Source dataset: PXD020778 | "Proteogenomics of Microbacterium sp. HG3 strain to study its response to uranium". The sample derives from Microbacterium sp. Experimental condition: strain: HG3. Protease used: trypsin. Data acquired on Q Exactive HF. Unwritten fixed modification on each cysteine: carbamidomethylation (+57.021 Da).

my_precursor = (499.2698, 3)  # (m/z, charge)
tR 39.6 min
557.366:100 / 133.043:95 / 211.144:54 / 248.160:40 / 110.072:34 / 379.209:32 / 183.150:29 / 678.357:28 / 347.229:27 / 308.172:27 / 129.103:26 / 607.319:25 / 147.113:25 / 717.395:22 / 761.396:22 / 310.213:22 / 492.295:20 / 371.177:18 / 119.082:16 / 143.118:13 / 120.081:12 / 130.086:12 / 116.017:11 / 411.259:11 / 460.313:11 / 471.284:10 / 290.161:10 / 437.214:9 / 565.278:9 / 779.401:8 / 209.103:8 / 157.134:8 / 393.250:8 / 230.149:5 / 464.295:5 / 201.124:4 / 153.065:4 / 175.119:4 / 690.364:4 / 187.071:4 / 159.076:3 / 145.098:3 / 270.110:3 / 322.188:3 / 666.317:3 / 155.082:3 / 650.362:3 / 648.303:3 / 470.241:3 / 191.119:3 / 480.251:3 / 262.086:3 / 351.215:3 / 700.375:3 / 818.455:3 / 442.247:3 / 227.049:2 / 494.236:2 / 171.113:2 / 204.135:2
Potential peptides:
#1 GLHAIDATCPLVTK (99%)
Modifications: only the fixed ones | Chemical formula: C65H110N18O20S | Monoisotopic mass: 1494.7864 Da | Intensity explained: 87% | Bond coverage: 12 of 13 | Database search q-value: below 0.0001 | Residues whose order the peaks leave open: G1-L2
Fragment annotation:
557.366:100 = y5 / 133.043:95 = immonium C(cam) / 211.144:54 = int PL / 248.160:40 = y2 / 110.072:34 = immonium H / 379.209:32 = b4 / 183.150:29 = int PL-CO / 678.357:28 = b7 / 347.229:27 = y3 / 308.172:27 = b3 / 129.103:26 = y1-H2O / 607.319:25 = b6 / 147.113:25 = y1 / 717.395:22 = y6 / 761.396:22 = b8-H2O / 310.213:22 = int PLV / 492.295:20 = b5 / 371.177:18 = int CPL / 119.082:16 = ? / 143.118:13 = a2 / 120.081:12 = ? / 130.086:12 = y1-NH3 / 116.017:11 = ? / 411.259:11 = int PLVT / 460.313:11 = y4 / 471.284:10 = ? / 290.161:10 = b3-H2O / 437.214:9 = int HAID / 565.278:9 = ? / 779.401:8 = b8 / 209.103:8 = int HA / 157.134:8 = ? / 393.250:8 = ? / 230.149:5 = y2-H2O / 464.295:5 = a5 / 201.124:4 = int VT / 153.065:4 = ? / 175.119:4 = ? / 690.364:4 = ? / 187.071:4 = int DA / 159.076:3 = int DA-CO / 145.098:3 = ? / 270.110:3 = ? / 322.188:3 = int LHA / 666.317:3 = ? / 155.082:3 = ? / 650.362:3 = a7 / 648.303:3 = ? / 470.241:3 = int CPLV / 191.119:3 = ? / 480.251:3 = ? / 262.086:3 = int TC / 351.215:3 = a4 / 700.375:3 = y6-NH3 / 818.455:3 = ? / 442.247:3 = ? / 227.049:2 = ? / 494.236:2 = ? / 171.113:2 = b2 / 204.135:2 = ?